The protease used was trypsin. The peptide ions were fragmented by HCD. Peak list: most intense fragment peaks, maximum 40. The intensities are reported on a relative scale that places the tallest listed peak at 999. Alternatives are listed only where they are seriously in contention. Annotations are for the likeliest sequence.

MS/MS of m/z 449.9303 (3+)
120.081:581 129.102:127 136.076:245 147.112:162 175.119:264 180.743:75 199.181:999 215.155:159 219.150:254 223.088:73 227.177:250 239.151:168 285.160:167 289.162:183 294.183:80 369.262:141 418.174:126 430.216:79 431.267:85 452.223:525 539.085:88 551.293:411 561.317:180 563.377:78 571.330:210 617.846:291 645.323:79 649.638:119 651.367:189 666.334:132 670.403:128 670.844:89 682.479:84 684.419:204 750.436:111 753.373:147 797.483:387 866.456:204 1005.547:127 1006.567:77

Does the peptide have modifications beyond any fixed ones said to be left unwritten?
No modifications to list.

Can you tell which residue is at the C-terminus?
Arginine, i.e. R.

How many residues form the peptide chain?
Number of residues: 11.

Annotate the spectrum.
immonium Y 136.076 | y(1) 175.119 | a(2) 199.181 | b(2) 227.177 | y(2) 289.162 | LVR internal 369.262 | y(3) 452.223 | y(4) 551.293 | y(9)++ 561.317 | y(10)++ 617.846 | b(7) 797.483

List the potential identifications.
1. LLVRLSDVYNR: high

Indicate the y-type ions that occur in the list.
y1, y2, y3, y4, y9 and y10.

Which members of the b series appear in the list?
b2 and b7.

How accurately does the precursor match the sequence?
That is an error of +1.5 ppm, since the calculated m/z is 449.9296.